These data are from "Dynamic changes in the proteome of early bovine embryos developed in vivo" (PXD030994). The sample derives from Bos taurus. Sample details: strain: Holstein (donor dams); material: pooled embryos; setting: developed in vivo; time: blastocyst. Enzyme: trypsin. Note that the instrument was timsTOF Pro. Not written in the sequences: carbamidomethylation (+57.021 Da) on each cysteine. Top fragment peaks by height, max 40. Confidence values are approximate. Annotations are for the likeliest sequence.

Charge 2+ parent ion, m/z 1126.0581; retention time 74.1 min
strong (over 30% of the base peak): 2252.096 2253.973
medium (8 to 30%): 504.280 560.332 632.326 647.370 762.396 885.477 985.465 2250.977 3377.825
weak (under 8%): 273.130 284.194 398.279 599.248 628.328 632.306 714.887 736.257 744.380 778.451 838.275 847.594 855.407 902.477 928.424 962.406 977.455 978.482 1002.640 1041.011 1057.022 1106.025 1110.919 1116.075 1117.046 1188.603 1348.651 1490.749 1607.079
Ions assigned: y4 = 504.280; y8 = 885.477; y19 2+ = 1041.011; b3 = 284.194; b6 = 647.370; b7 = 762.396; y11-H2O = 1188.603; b7-H2O = 744.380; parent-H2O 2+ = 1117.046
Candidates, best first:
1. GIILYSDPADYSAPGVQPYPK (90%)
Formula: C105H155N23O32; Calculated mass: 2250.1208 Da; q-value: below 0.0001; Protein: N-acetylated-alpha-linked acidic dipeptidase 2 (NAALAD2, A0AAA9TAD7); Taxon: Bos taurus; Residues whose order the peaks leave open: G1-I2, L4-S6, P8-A13, P14-Q17, P18-K21